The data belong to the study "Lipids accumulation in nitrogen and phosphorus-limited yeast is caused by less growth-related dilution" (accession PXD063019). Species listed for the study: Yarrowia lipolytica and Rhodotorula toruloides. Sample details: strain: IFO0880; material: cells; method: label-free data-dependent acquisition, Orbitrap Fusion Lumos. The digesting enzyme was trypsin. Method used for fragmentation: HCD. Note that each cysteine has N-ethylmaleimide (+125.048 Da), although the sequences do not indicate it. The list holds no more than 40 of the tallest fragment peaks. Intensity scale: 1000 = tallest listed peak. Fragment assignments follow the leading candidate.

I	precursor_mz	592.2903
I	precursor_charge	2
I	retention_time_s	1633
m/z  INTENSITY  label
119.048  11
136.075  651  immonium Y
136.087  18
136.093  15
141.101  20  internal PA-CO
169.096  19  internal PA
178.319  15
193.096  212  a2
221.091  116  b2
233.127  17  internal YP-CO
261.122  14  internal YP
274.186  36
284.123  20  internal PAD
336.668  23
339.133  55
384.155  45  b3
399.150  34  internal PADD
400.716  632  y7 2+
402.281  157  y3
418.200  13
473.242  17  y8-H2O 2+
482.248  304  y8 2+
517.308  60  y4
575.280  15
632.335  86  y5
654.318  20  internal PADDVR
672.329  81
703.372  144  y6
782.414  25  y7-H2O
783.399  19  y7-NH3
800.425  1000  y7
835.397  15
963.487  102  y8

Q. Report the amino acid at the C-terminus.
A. K (lysine).

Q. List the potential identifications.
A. GYYPADDVRK, probability 99%

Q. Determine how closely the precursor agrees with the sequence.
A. Theoretical m/z 592.2907; mass error -0.8 ppm.

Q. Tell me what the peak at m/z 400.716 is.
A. That peak, m/z 400.716, is y7 2+: the last 7 residues (PADDVRK), charge 2+.

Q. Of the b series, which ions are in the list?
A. b2 and b3.